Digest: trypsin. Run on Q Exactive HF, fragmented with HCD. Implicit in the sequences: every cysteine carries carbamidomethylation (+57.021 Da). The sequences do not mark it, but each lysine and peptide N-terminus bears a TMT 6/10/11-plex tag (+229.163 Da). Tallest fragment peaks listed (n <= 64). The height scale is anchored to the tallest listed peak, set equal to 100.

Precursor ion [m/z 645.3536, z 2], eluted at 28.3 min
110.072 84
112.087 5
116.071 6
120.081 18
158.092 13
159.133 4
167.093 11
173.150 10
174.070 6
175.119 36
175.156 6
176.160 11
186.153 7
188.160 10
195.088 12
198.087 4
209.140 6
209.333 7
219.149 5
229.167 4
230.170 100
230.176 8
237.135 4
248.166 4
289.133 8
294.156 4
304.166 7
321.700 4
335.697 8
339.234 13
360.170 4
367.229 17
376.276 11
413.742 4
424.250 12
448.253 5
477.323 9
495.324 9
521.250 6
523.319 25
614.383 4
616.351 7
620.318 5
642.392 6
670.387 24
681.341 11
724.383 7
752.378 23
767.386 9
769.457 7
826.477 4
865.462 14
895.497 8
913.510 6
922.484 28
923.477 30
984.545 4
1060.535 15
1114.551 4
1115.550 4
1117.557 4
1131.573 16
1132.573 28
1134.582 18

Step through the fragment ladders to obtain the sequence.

The neutral mass is 1288.693 Da for the 2+ precursor at m/z 645.3536.

The y-ion series, read from the C-terminus, with a start of 19.018 (water plus a proton):
y1 175.119: +156.101 = R
y? 521.250: +346.131 = residues not identified by this step
y? 620.318: +99.068 = V
y? 767.386: +147.068 = F
y? 923.477: +156.091 = a gap that may be R, or G + V (this step gives no order)
Between the last y ion and the whole peptide (MH+): 366.22 = H with the terminal +229.16

b-ion series, N-terminus onward, starting at 1.007 (a proton):
b1 367.229: +366.222 = H with the terminal +229.16
b2 424.250: +57.021 = G
b3 523.319: +99.069 = V
b4 670.387: +147.068 = F
b5 769.457: +99.070 = V
b6 826.477: +57.020 = G
b7 913.510: +87.033 = S
b8 984.545: +71.035 = A
Step from the final b ion to the whole peptide (MH+ - H2O): 287.14 = a gap that may be M + R, or T + W (this step gives no order)

Across the two ladders, b 984.545 to the complement of y 175.119: 131.04 = M

Spectrum assigned to HGVFVGSAMR (calc. 1288.691 Da).

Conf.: 0.99
Assigned peaks: y1 +R 175.119; y5 521.250; y6 +V 620.318; y7 +F 767.386; y9 +GV 923.477; b1 +H 367.229; b2 +G 424.250; b3 +V 523.319; b4 +F 670.387; b5 +V 769.457; b6 +G 826.477; b6 2+ 413.742; b7 +S 913.510; b8 +A 984.545; y1-NH3 158.092; y2-NH3 289.133; y3-NH3 360.170; b7-H2O 895.497; b7-H2O 2+ 448.253; a1 339.234; a3 495.324; a4 642.392; internal-GVF 304.166; H immonium 110.072; R-NH3 immonium 112.087; F immonium 120.081; whole tag 230.170